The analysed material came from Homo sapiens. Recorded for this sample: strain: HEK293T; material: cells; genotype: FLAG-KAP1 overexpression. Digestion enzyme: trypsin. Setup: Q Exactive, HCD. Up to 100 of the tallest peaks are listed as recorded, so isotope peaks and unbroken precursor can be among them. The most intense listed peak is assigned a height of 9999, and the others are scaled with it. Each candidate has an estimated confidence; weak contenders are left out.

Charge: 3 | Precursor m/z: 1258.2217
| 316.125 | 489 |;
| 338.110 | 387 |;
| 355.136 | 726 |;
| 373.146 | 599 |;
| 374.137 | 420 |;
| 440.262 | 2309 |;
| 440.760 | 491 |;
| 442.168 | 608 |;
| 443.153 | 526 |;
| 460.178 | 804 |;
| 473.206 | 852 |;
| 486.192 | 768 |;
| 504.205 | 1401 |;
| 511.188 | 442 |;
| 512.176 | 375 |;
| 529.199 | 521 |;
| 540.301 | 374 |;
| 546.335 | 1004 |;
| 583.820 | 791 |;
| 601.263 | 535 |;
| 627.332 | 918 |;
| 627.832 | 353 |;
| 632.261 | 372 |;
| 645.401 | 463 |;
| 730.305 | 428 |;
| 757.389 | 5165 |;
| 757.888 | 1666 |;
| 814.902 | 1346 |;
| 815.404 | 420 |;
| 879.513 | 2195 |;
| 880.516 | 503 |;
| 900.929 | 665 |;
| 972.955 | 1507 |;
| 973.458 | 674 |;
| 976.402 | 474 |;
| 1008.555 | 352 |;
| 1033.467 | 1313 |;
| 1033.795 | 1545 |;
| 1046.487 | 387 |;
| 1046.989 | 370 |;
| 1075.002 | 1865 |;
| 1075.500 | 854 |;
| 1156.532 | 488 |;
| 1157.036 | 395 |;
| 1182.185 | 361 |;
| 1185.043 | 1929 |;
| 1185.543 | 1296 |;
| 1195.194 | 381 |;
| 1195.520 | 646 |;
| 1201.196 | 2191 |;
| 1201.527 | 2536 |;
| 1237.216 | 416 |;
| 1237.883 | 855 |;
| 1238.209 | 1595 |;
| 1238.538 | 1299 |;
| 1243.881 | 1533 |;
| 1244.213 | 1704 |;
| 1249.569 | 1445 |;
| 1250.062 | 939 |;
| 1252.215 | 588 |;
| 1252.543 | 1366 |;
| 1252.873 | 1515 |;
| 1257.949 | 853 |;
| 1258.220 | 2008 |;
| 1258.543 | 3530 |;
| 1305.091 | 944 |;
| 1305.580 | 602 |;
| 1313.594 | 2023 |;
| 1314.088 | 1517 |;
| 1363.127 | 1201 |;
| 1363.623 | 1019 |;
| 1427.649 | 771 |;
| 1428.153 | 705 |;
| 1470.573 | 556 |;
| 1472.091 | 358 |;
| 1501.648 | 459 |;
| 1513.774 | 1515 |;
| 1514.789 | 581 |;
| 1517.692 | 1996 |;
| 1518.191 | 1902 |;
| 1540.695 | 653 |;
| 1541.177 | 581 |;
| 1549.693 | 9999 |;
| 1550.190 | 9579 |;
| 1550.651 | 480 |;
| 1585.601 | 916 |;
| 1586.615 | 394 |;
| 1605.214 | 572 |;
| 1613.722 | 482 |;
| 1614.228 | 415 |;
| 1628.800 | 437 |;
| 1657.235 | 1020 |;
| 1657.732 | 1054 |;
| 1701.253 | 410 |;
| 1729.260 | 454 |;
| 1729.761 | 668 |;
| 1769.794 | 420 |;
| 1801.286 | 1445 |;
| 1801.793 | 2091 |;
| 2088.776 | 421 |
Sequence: (+43.01)-QGSGSSQPM(+15.99)EVQEGYGFGSGDDPYSSAEPHVSGVKR (favoured); or (+43.01)-QGSGSSQP(+15.99)MEVQEGYGFGSGDDPYSSAEPHVSGVKR (outside chance)
The doubt is over which residue is modified.
Source protein: Transcription intermediary factor 1-beta (TRIM28, Q13263)
Residues: 435-470
Species: Homo sapiens
Marked peaks, assuming the first: 1549.69 = y29++ | 1550.19 = y29++ 13C | 757.39 = y14++ | 1201.53 = y35+++ 13C | 440.26 = y8++ | 879.51 = y8 | 1201.20 = y35+++ | 1801.79 = y35++ 13C | 1313.59 = y25++ | 1258.22 = prec+++ | 1517.69 = y29-CH4SO++ | 1185.04 = y23++ | 1518.19 = y29-CH4SO++ 13C | 1075.00 = y21++ | 757.89 = y14++ 13C | 1314.09 = y25++ 13C | 1252.87 = prec-H2O+++ 13C2 | 1513.77 = y14 | 972.96 = y19++ | 1249.57 = y24++ | 1801.29 = y35++ | 1252.54 = prec-H2O+++ 13C | 814.90 = y15++ | 1185.54 = y23++ 13C | 1363.13 = y26++ | 1657.73 = y31++ 13C | 1657.24 = y31++ | 1363.62 = y26++ 13C | 546.34 = y5 | 1305.09 = y25-NH3++ | 1250.06 = y24++ 13C | 627.33 = y12++ | 1075.50 = y21++ 13C | 473.21 = int PM(+15.99)EV | 460.18 = b5 | 583.82 = y11++ | 1427.65 = y27++ | 355.14 = b4-H2O | 1428.15 = y27++ 13C | 973.46 = y19++ 13C | 1729.76 = y33++ 13C | 900.93 = y17++ | 1540.70 = y29-H2O++ | 442.17 = b5-H2O | 373.15 = b4 | 1252.22 = prec-H2O+++ | 1514.79 = y14 13C | 1541.18 = y29-NH3++ | 1605.21 = y30-NH3++ | 601.26 = int PM(+15.99)EVQ | 443.15 = b5-NH3 | 529.20 = b6-H2O | 880.52 = y8 13C | 440.76 = y8++ 13C | 316.13 = b3 | 1156.53 = y22++ | 1613.72 = y30++ | 645.40 = y6 | 1729.26 = y33++ | 1628.80 = y15 | 730.31 = int PM(+15.99)EVQE | 374.14 = int PM(+15.99)E | 815.40 = y15++ 13C | 1614.23 = y30++ 13C | 1157.04 = y22++ 13C | 1046.49 = y20++ | 540.30 = y10++ | 1046.99 = y20++ 13C | 1182.19 = y34+++ | 627.83 = y12++ 13C | 1008.56 = y9